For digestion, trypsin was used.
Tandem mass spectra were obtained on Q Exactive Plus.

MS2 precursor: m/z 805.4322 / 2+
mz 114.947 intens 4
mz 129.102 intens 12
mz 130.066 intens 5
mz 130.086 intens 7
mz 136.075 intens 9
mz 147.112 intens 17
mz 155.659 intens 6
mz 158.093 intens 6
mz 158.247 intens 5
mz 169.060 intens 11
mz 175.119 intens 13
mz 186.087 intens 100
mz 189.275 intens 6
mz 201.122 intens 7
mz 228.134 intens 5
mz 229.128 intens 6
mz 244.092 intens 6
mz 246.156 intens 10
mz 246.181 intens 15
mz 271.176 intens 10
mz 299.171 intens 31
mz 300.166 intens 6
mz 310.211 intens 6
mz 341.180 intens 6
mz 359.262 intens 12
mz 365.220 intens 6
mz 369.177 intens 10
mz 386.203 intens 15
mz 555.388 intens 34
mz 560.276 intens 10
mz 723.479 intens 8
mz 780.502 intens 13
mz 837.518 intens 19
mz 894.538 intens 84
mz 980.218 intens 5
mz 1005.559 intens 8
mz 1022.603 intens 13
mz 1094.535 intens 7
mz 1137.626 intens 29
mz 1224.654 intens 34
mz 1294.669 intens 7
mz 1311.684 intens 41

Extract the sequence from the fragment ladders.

The neutral mass of the precursor (m/z 805.4322, 2+) is 1608.850 Da.

y-ion series, C-terminus onward, starting at 19.018 (water plus a proton):
y1 147.112: +128.094 = K
y2 246.181: +99.069 = V
y3 359.262: +113.081 = L/I
y5 555.388: +196.126 = a gap that fits P + V (order open)
y7 723.479: +168.091 = a gap that fits A + P (order open)
y8 780.502: +57.023 = G
y9 837.518: +57.016 = G
y10 894.538: +57.020 = G
y11 1022.603: +128.065 = Q
y12 1137.626: +115.023 = maybe D
y13 1224.654: +87.028 = S
y14 1311.684: +87.030 = S
MH+ - last y ion: 298.17 = a stretch of undetermined residues

We read the b series from the N-terminus, starting from a proton (1.007):
b2 186.087: +185.080 = a gap that fits A + N, or G + Q (order open)
b3 299.171: +113.084 = L/I
b4 386.203: +87.032 = S

These steps get as far as {185.080}LSS{115.023}QGGG{168.091}{196.126}LVK, leaving the gaps open. Leu and Ile weigh the same, so both are written L.

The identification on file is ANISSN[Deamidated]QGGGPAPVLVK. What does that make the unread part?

AN accounts for the 185.080 gap (calc. 185.080).
N[Deamidated] accounts for the 115.023 gap (calc. 115.027).
PA accounts for the 168.091 gap (calc. 168.090).
PV accounts for the 196.126 gap (calc. 196.121).
The peptide's calculated mass is 1608.847 Da.

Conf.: 99%
Marked peaks:
y1: 147.112
y2: 246.181
y3: 359.262
y5: 555.388
y7: 723.479
y8: 780.502
y9: 837.518
y10: 894.538
y11: 1022.603
y12: 1137.626
y13: 1224.654
y14: 1311.684
b2: 186.087
b3: 299.171
b4: 386.203
y1-H2O: 129.102
y1-NH3: 130.086
y11-NH3: 1005.559
y14-NH3: 1294.669
b2-NH3: 169.060
b4-NH3: 369.177
a2: 158.093
a3: 271.176
int(IS): 201.122
int(NI): 228.134
int(N[Deamidated]Q): 244.092
int(PVL): 310.211
int(PAPV): 365.220